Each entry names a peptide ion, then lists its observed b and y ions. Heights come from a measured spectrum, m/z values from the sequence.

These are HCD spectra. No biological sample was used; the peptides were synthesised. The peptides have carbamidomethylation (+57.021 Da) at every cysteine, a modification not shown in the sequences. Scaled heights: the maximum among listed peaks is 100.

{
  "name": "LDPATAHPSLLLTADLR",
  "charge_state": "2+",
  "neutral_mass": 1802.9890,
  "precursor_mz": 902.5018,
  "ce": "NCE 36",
  "msms": {"175.119": [13.7, "y1"], "229.118": [3.6, "b2"], "288.203": [78.2, "y2"], "498.256": [4.0, "b5"], "569.293": [6.2, "b6"], "575.315": [5.7, "y5"], "688.399": [2.4, "y6"], "706.352": [5.4, "b7"], "788.446": [6.9, "y15(2+)"], "801.483": [4.2, "y7"], "914.567": [3.9, "y8"], "1001.599": [11.5, "y9"], "1098.652": [100.0, "y10"], "1235.711": [16.8, "y11"], "1306.748": [5.5, "y12"], "1407.795": [3.2, "y13"], "1478.833": [2.9, "y14"]}
}

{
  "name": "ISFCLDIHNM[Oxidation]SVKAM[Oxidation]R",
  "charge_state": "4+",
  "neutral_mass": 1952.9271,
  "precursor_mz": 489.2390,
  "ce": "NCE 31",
  "msms": {"175.119": [26.4, "y1"], "201.123": [50.2, "b2"], "369.180": [5.8, "y9(3+)"], "393.191": [15.6, "y3"], "406.874": [13.7, "y10(3+)"], "482.911": [15.9, "y12(3+)"], "484.736": [20.5, "y8(2+)"], "536.255": [40.6, "y13(3+)"], "553.266": [59.6, "y9(2+)"], "585.278": [20.1, "y14(3+)"], "609.808": [52.9, "y10(2+)"], "614.288": [7.1, "y15(3+)"], "620.355": [25.2, "y5"], "667.321": [72.1, "y11(2+)"], "707.387": [14.5, "y6"], "723.863": [81.1, "y12(2+)"], "803.879": [100.0, "y13(2+)"], "968.465": [20.8, "y8"]}
}

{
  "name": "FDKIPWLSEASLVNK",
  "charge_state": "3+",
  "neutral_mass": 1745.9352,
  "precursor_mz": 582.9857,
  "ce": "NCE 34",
  "msms": {"147.113": [62.4, "y1"], "261.156": [54.2, "y2"], "263.103": [13.3, "b2"], "360.224": [33.8, "y3"], "394.211": [11.2, "b6(2+)"], "450.753": [12.9, "b7(2+)"], "473.308": [9.5, "y4"], "504.282": [41.0, "b4"], "560.340": [40.1, "y5"], "601.334": [17.1, "b5"], "622.338": [12.2, "y11(2+)"], "631.377": [81.1, "y6"], "760.420": [42.1, "y7"], "787.414": [67.7, "b6"], "847.452": [100.0, "y8"], "960.536": [14.1, "y9"]}
}

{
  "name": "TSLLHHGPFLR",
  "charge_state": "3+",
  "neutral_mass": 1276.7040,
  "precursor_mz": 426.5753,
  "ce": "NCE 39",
  "msms": {"175.119": [60.1, "y1"], "189.087": [13.0, "b2"], "266.666": [3.9, "y4(2+)"], "288.203": [6.7, "y2"], "363.706": [36.1, "y6(2+)"], "432.235": [23.8, "y7(2+)"], "435.271": [9.2, "y3"], "488.777": [4.2, "y8(2+)"], "532.324": [29.8, "y4"], "545.319": [2.5, "y9(2+)"], "552.303": [5.6, "b10(2+)"], "589.346": [100.0, "y5"], "726.405": [85.4, "y6"], "863.464": [13.3, "y7"], "976.548": [3.5, "y8"]}
}

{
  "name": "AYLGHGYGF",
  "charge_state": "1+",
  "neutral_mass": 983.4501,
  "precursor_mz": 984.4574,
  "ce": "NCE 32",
  "msms": {"542.272": [58.6, "b5"], "580.251": [100.0, "y5"], "599.294": [86.6, "b6"], "637.273": [51.6, "y6"], "750.357": [40.7, "y7"], "762.357": [44.5, "b7"], "819.378": [61.0, "b8"]}
}

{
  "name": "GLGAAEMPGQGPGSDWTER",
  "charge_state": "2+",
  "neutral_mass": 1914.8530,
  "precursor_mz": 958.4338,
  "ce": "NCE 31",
  "msms": {"171.113": [2.6, "b2"], "175.119": [5.9, "y1"], "228.134": [7.2, "b3"], "299.171": [5.1, "b4"], "304.162": [1.8, "y2"], "370.208": [3.9, "b5"], "405.209": [3.5, "y3"], "499.251": [7.0, "b6"], "591.289": [17.1, "y4"], "595.265": [0.7, "y11(2+)"], "630.292": [5.0, "b7"], "643.792": [15.4, "y12(2+)"], "706.315": [3.4, "y5"], "709.312": [5.7, "y13(2+)"], "727.344": [0.8, "b8"], "793.348": [2.0, "y6"], "850.369": [1.1, "y7"], "912.424": [1.3, "b10"], "947.422": [12.3, "y8"], "969.446": [1.3, "b11"], "1004.443": [22.6, "y9"], "1132.502": [3.2, "y10"], "1189.523": [9.0, "y11"], "1286.576": [100.0, "y12"], "1417.616": [12.8, "y13"], "1546.659": [7.8, "y14"], "1617.696": [3.4, "y15"]}
}

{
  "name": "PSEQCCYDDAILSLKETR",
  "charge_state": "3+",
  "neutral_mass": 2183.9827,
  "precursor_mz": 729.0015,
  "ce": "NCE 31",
  "msms": {"175.119": [20.3, "y1"], "185.092": [16.1, "b2"], "276.167": [32.4, "y2"], "314.135": [9.3, "b3"], "367.214": [15.4, "y6(2+)"], "405.209": [13.4, "y3"], "423.756": [22.6, "y7(2+)"], "442.193": [17.6, "b4"], "480.298": [8.5, "y8(2+)"], "515.816": [11.2, "y9(2+)"], "533.304": [30.1, "y4"], "602.224": [11.1, "b5"], "630.843": [7.8, "y11(2+)"], "646.388": [21.2, "y5"], "712.375": [11.8, "y12(2+)"], "733.420": [77.2, "y6"], "762.255": [10.6, "b6"], "792.390": [17.4, "y13(2+)"], "846.504": [100.0, "y7"], "872.406": [22.2, "y14(2+)"], "936.435": [6.9, "y15(2+)"], "955.419": [5.3, "b16(2+)"], "959.588": [13.9, "y8"], "1030.625": [9.1, "y9"], "1040.345": [6.8, "b8"], "1044.472": [22.9, "y17(2+)"], "1145.652": [9.5, "y10"], "1155.372": [14.1, "b9"], "1226.409": [19.4, "b10"], "1260.679": [7.6, "y11"], "1339.493": [8.4, "b11"]}
}

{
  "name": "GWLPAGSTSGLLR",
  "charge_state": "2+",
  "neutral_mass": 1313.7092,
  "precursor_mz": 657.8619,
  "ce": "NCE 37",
  "msms": {"175.119": [21.2, "y1"], "244.108": [90.3, "b2"], "288.203": [2.9, "y2"], "357.192": [2.3, "b3"], "458.309": [3.7, "y4"], "479.769": [20.7, "y10(2+)"], "536.311": [1.4, "y11(2+)"], "545.341": [7.6, "y5"], "646.388": [9.5, "y6"], "733.420": [8.1, "y7"], "790.442": [45.6, "y8"], "861.479": [43.6, "y9"], "958.532": [100.0, "y10"], "1071.616": [2.0, "y11"]}
}

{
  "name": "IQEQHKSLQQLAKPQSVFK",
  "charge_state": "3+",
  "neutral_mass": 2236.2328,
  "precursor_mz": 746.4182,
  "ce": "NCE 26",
  "msms": {"147.113": [45.9, "y1"], "242.150": [51.0, "b2"], "294.181": [21.5, "y2"], "371.193": [12.5, "b3"], "546.793": [14.5, "b9(2+)"], "610.823": [15.1, "b10(2+)"], "636.310": [13.7, "b5"], "667.365": [41.5, "b11(2+)"], "702.883": [22.8, "b12(2+)"], "705.393": [80.1, "y6"], "801.472": [21.9, "y14(2+)"], "833.488": [14.9, "y7"], "870.002": [45.0, "y15(2+)"], "904.525": [49.4, "y8"], "934.031": [17.3, "y16(2+)"], "972.537": [38.1, "b17(2+)"], "998.552": [100.0, "y17(2+)"], "1017.609": [17.8, "y9"], "1046.071": [30.8, "b18(2+)"], "1092.580": [20.8, "b9"]}
}

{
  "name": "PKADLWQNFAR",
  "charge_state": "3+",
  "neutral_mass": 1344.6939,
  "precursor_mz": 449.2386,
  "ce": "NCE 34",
  "msms": {"175.119": [42.7, "y1"], "206.613": [3.7, "b4(2+)"], "226.155": [15.8, "b2"], "246.156": [21.6, "y2"], "297.192": [5.4, "b3"], "356.195": [14.5, "b6(2+)"], "393.224": [35.4, "y3"], "412.219": [18.3, "b4"], "420.224": [2.7, "b7(2+)"], "507.267": [100.0, "y4"], "525.303": [22.4, "b5"], "635.326": [54.7, "y5"], "711.382": [13.3, "b6"], "821.405": [4.2, "y6"]}
}

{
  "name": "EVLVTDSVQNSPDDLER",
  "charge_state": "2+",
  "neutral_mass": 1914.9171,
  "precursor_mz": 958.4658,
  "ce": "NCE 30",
  "msms": {"175.119": [25.8, "y1"], "229.118": [87.3, "b2"], "304.162": [8.0, "y2"], "342.202": [89.9, "b3"], "417.246": [27.4, "y3"], "441.271": [20.0, "b4"], "532.273": [21.2, "y4"], "542.318": [10.9, "b5"], "647.299": [4.2, "y5"], "657.345": [4.5, "b6"], "744.352": [70.2, "y6"], "787.868": [5.8, "y14(2+)"], "831.384": [50.4, "y7"], "945.427": [51.8, "y8"], "1073.486": [64.6, "y9"], "1172.554": [27.6, "y10"], "1172.579": [27.6, "b11"], "1259.586": [37.8, "y11"], "1374.613": [44.6, "y12"], "1475.661": [100.0, "y13"], "1574.729": [25.1, "y14"], "1687.813": [5.8, "y15"]}
}

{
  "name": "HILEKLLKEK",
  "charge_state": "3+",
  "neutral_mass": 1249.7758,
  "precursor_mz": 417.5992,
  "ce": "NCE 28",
  "msms": {"147.113": [21.9, "y1"], "251.150": [74.6, "b2"], "259.171": [4.0, "y4(2+)"], "276.155": [27.7, "y2"], "311.190": [4.8, "b5(2+)"], "315.713": [26.6, "y5(2+)"], "364.234": [33.5, "b3"], "367.732": [37.3, "b6(2+)"], "379.760": [16.5, "y6(2+)"], "404.250": [42.9, "y3"], "424.274": [8.5, "b7(2+)"], "444.282": [5.6, "y7(2+)"], "488.321": [9.9, "b8(2+)"], "493.277": [59.0, "b4"], "500.824": [44.7, "y8(2+)"], "517.334": [100.0, "y4"], "552.842": [16.0, "b9(2+)"], "557.366": [34.2, "y9(2+)"], "621.372": [35.8, "b5"], "630.419": [60.0, "y5"], "734.456": [7.5, "b6"], "758.513": [11.9, "y6"], "847.540": [4.7, "b7"], "887.556": [8.0, "y7"], "1000.640": [3.2, "y8"]}
}